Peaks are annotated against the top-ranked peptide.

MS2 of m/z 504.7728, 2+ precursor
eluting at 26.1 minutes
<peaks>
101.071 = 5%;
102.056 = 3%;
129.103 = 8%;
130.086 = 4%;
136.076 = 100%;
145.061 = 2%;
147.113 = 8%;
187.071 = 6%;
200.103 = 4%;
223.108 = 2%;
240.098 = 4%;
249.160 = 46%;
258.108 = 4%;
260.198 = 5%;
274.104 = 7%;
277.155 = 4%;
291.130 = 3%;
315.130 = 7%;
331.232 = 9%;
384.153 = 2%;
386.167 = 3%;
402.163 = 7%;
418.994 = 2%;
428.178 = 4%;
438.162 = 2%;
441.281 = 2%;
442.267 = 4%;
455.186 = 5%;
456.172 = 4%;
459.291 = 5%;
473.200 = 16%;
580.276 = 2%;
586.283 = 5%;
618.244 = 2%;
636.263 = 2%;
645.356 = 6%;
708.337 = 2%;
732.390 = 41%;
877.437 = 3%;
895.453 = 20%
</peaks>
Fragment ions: Y immonium at 136.076, a2 at 249.160, y7 at 732.390, y8 at 895.453, y3 at 331.232, y1 at 147.113, y1-H2O at 129.103, internal GEQ at 315.130, internal SGE at 274.104, internal SGEQ at 402.163, y6 at 645.356, internal GE at 187.071, y2 at 260.198, Q immonium at 101.071, y4 at 459.291, y1-NH3 at 130.086, internal QA at 200.103, internal EQ at 258.108, b2 at 277.155, internal EQ-H2O at 240.098, y4-NH3 at 442.267, y8-H2O at 877.437, internal GEQA at 386.167, E immonium at 102.056, internal SG at 145.061, y4-H2O at 441.281
Rank 1: IYSGEQALK
Confidence in the match: 99%
Close rivals: none close
Modifications: none | Chemical formula: C45H73N11O15 | Precursor mass error: +2.3 ppm | Intensity explained: 86% | Bonds covered: 7 of 8 | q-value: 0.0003 | Protein: Signal peptide peptidase SppA (sppA, S5ZZ90) | Observed mass: 1007.531 Da | Order taken from the database: G4-E5

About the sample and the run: Experimental condition: organism: Treponema pedis; material: cell pellet. Digestion enzyme: trypsin. MS/MS acquired on Q Exactive.